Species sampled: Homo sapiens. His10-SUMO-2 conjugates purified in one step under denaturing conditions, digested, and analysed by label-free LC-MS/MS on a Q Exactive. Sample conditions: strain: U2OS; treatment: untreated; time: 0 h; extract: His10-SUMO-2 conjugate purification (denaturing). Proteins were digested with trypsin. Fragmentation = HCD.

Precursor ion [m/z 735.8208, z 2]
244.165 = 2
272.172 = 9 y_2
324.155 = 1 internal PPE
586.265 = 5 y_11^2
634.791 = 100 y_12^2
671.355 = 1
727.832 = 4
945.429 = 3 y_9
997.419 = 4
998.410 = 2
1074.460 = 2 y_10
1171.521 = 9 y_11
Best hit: SDPPEGSEEAAEPR
Conf.: 90%
Runners-up: none in contention
Chemical formula: C59H91N17O27
Protein: Cip1-interacting zinc finger protein (CIZ1, Q9ULV3)
Position in protein: 209-222
Organism: Homo sapiens